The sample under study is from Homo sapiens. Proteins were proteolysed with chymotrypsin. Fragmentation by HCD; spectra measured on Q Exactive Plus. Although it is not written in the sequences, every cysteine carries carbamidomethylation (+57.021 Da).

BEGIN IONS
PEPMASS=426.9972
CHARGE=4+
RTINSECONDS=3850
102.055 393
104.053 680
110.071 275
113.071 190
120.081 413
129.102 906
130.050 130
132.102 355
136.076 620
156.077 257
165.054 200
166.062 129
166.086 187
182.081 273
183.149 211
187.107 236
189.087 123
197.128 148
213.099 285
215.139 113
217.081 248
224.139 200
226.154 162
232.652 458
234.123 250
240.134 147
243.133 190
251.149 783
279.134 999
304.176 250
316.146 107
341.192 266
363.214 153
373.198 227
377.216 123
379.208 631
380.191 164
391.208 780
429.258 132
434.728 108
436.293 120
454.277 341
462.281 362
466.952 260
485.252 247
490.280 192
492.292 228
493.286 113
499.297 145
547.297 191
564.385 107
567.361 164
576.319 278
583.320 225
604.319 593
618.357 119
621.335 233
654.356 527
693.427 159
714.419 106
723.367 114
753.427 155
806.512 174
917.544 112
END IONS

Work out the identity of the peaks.
102.055,imm(E)
110.071,imm(H)
136.076,imm(Y)
182.081,y1
251.149,b2
279.134,y2
379.208,b3
436.293,int(PKPI)
492.292,b4
621.335,b5
714.419,y6

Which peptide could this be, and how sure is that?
{"LHQIELEKPKPIPY": "very high"}

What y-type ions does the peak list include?
y1, y2 and y6.

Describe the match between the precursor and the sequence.
Calculated m/z 426.9975 implies an error of -0.8 ppm.

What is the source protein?
Glucose-6-phosphate 1-dehydrogenase (G6PD, P11413), residues 469 to 482.

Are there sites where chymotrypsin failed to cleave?
2, after L1 and L6.